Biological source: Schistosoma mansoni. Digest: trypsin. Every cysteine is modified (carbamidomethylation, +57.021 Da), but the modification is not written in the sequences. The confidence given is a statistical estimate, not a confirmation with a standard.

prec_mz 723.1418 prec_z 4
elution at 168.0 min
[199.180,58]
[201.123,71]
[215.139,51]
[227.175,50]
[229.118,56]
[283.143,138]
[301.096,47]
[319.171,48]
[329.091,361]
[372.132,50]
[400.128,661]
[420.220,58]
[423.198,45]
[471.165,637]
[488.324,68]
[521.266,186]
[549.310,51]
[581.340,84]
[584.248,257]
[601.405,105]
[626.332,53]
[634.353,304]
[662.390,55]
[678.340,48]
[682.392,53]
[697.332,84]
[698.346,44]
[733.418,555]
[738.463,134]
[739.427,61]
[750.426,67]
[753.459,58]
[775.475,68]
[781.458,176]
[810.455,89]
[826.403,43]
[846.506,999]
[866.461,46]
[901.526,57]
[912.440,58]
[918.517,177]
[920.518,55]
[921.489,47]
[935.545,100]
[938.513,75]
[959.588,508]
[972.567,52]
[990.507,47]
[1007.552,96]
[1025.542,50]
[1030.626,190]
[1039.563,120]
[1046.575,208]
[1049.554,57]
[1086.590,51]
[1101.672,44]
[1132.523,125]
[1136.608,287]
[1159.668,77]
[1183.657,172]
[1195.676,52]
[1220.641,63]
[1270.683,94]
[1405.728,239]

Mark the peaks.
{"488.324": "y4", "581.340": "b5", "601.405": "y5", "682.392": "b6", "738.463": "y6", "753.459": "a7", "781.458": "b7", "901.526": "y7", "918.517": "b8", "972.567": "y8", "1046.575": "b9", "1086.590": "y9", "1159.668": "b10", "1183.657": "y10", "1270.683": "y11", "1405.728": "b12"}

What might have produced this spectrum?
VRPLDTVHQLMDLTSPNAYHLIVTR (prob. 99%)